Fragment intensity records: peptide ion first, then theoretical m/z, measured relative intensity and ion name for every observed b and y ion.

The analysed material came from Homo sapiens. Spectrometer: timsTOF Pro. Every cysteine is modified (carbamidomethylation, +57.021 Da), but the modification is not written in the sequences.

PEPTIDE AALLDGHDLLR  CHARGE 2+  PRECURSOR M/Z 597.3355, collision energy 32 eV
143.0815 <133> [b2]
288.2030 <613> [y2]
369.2496 <999> [b4]
825.4213 <519> [y7]
938.5054 <120> [y8]
1019.5520 <666> [b10]
1051.5895 <346> [y9]

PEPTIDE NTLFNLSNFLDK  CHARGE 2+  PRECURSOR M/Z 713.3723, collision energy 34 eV
216.0979 <999> [b2]
262.1397 <637> [y2]
329.1819 <395> [b3]
375.2238 <373> [y3]
476.2504 <384> [b4]
522.2922 <285> [y4]
590.2933 <121> [b5]
636.3351 <516> [y5]
703.3774 <505> [b6]
723.3672 <505> [y6]
836.4512 <220> [y7]
950.4942 <889> [y8]
1097.5626 <878> [y9]
1210.6466 <99> [y10]
1311.6943 <538> [y11]

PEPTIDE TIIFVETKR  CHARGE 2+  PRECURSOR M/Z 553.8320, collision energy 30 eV
215.1390 <489> [b2]
303.2139 <158> [y2]
328.2231 <295> [b3]
404.2616 <266> [y3]
475.2915 <776> [b4]
533.3042 <309> [y4]
632.3726 <999> [y5]
779.4410 <79> [y6]
892.5251 <503> [y7]
1005.6091 <352> [y8]

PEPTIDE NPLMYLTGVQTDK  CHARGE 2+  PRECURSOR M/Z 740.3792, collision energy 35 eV
325.1870 <644> [b3]
363.1874 <368> [y3]
456.2275 <302> [b4]
647.3359 <789> [y6]
732.3749 <999> [b6]
748.3835 <486> [y7]
861.4677 <880> [y8]
1024.5310 <263> [y9]
1155.5714 <289> [y10]

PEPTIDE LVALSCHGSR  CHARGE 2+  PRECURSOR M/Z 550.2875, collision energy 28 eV
397.2809 <469> [b4]
456.2314 <900> [y4]
616.2620 <111> [y5]
644.3436 <345> [b6]
703.2940 <999> [y6]
887.4152 <284> [y8]
986.4836 <247> [y9]

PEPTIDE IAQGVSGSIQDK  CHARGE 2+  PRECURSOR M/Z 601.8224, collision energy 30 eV
313.1870 <589> [b3]
370.2085 <250> [b4]
390.1983 <440> [y3]
469.2769 <190> [b5]
503.2824 <440> [y4]
556.3090 <200> [b6]
590.3144 <460> [y5]
613.3304 <260> [b7]
647.3359 <809> [y6]
734.3679 <999> [y7]
833.4363 <370> [y8]
890.4578 <500> [y9]
1018.5164 <330> [y10]
1089.5535 <390> [y11]

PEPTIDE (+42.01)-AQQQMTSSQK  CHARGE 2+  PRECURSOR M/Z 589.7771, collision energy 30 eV
449.2354 <643> [y4]
550.2831 <610> [y5]
681.3236 <999> [y6]
809.3822 <322> [y7]
904.3829 <406> [b8]
937.4407 <356> [y8]
1032.4415 <152> [b9]

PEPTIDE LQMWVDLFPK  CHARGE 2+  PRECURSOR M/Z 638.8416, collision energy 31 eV
242.1499 <388> [b2]
373.1904 <471> [b3]
391.2340 <454> [y3]
559.2697 <330> [b4]
619.3450 <165> [y5]
718.4134 <999> [y6]
904.4927 <371> [y7]
1035.5332 <462> [y8]
1163.5918 <91> [y9]

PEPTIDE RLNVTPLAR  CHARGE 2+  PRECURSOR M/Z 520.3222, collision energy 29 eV
384.2354 <357> [b3]
456.2929 <510> [y4]
483.3038 <224> [b4]
557.3406 <540> [y5]
584.3515 <775> [b5]
656.4090 <326> [y6]
770.4519 <184> [y7]
794.4883 <347> [b7]
865.5254 <999> [b8]
883.5359 <662> [y8]

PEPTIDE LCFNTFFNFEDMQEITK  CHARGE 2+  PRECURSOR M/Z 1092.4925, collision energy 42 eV
361.2445 <701> [y3]
421.1904 <859> [b3]
618.3457 <315> [y5]
636.2810 <999> [b5]
783.3494 <754> [b6]
864.4131 <754> [y7]
930.4178 <876> [b7]
993.4557 <386> [y8]
1044.4608 <999> [b8]
1140.5242 <473> [y9]
1254.5671 <876> [y10]
1401.6355 <579> [y11]
1435.5988 <333> [b11]
1548.7039 <158> [y12]

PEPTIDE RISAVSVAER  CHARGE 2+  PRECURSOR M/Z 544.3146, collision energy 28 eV
304.1616 <619> [y2]
375.1987 <630> [y3]
428.2616 <727> [b4]
474.2671 <586> [y4]
561.2991 <423> [y5]
614.3621 <999> [b6]
660.3675 <456> [y6]
713.4304 <500> [b7]
731.4046 <119> [y7]
784.4676 <977> [b8]
818.4366 <402> [y8]
913.5101 <565> [b9]
931.5207 <847> [y9]